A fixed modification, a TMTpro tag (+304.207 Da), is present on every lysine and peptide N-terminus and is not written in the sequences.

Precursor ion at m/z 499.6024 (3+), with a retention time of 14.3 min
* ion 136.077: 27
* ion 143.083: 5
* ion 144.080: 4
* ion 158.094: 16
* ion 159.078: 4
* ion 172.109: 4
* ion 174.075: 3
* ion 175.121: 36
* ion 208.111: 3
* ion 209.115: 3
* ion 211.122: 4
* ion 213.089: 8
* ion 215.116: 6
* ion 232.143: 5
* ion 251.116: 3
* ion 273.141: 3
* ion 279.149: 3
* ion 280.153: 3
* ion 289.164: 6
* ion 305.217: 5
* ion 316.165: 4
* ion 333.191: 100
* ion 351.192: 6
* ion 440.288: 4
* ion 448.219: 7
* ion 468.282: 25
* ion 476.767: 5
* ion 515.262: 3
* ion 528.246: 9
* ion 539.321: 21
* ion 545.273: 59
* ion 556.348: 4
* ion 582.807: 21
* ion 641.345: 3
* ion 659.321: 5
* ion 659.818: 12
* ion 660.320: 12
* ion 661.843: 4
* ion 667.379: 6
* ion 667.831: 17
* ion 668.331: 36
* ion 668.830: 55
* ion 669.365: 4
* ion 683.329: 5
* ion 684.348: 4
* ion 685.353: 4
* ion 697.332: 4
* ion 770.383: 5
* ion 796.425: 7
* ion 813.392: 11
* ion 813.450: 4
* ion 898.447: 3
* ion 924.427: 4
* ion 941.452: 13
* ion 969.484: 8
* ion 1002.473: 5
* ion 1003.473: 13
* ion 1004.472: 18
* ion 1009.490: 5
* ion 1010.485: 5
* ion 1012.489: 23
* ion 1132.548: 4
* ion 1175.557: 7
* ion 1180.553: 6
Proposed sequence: YAQERPDTGR (99%)
Modifications: only the fixed ones | Calculated monoisotopic mass: 1495.7704 Da | Intensity explained: 60% | Bonds covered: 9 of 9 | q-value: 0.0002 | From protein: Voltage-dependent P/Q-type calcium channel subunit alpha-1A (Cacna1a, P97445) | Residues: 2180-2189 | Protein's organism: Mus musculus | Precursor neutral mass: 1495.785 Da
What each peak is: imm(Y) (136.077) | y1-NH3 (158.094) | internal TG (159.078) | y1 (175.121) | internal PD (213.089) | y2-NH3 (215.116) | y2 (232.143) | y5++ (273.141) | tag ion (305.217) | y3-NH3 (316.165) | y3 (333.191) | y6++ (351.192) | a1 (440.288) | y4 (448.219) | b1 (468.282) | b5++ (476.767) | y9++ (515.262) | y5-NH3 (528.246) | b2 (539.321) | y5 (545.273) | b7++ (582.807) | b9++ (661.843) | b3 (667.379) | y6-NH3 (684.348) | b4 (796.425) | y7-NH3 (813.392) | y8-NH3 (941.452) | y9-NH3 (1012.489)

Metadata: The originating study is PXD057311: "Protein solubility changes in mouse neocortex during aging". The sample was sourced from Mus musculus. Sample conditions: run type: fraction series; material: neocortex; fraction: basic pH fraction 42. The enzyme used for digestion was trypsin. Data were collected with HCD fragmentation on Orbitrap Exploris 480.